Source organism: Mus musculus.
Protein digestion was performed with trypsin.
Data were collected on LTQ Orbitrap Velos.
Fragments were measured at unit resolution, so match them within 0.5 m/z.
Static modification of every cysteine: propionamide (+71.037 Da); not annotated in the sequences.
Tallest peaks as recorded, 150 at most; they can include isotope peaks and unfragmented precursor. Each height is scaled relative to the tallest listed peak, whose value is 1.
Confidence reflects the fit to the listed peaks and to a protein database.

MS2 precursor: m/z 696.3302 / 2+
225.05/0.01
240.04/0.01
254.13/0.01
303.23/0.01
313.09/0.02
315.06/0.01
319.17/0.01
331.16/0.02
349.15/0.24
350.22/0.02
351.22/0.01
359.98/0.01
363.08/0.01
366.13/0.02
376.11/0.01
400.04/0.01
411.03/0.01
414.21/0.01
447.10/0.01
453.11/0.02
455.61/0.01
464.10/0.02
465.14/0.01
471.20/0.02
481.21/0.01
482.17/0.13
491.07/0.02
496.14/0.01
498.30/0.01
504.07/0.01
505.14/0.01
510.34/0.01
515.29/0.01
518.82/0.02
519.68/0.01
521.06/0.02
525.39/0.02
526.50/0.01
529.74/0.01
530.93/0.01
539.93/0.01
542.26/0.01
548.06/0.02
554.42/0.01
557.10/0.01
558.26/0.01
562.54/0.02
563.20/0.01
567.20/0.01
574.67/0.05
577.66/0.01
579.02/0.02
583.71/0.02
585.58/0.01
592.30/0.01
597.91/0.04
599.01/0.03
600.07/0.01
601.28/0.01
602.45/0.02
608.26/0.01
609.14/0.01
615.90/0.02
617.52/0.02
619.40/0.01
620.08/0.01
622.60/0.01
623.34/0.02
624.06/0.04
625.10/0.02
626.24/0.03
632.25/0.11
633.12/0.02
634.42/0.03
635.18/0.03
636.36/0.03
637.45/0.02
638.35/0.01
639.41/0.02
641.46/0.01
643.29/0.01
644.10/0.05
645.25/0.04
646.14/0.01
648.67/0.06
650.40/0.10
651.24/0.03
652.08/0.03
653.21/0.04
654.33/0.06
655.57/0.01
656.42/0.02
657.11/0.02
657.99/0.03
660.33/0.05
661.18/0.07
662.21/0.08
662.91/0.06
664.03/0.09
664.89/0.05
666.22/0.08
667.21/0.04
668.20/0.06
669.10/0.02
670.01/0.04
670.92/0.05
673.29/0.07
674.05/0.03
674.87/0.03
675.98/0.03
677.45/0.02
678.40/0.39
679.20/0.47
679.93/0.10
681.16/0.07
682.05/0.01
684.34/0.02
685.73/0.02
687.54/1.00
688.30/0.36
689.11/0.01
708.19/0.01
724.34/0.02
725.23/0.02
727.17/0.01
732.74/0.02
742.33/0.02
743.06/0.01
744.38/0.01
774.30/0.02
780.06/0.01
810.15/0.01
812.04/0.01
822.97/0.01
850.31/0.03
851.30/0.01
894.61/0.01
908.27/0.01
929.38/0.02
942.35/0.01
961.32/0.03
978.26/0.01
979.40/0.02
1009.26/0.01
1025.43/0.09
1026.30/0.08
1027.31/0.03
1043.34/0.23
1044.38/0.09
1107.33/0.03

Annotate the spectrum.
349.15: y3; 464.10: y4; 650.40: y6; 850.31: y8; 1107.33: y10; 742.33: b6; 1043.34: b9; 961.32: y9-NH3; 724.34: b6-H2O; 1025.43: b9-H2O; 632.25: y11++ or y6-H2O; 687.54: precursor-H2O++; 350.22: y3 isotope; 651.24: y6 isotope; 851.30: y8 isotope; 1044.38: b9 isotope

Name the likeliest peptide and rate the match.
QREQAESVDSSR (near certain, 99%)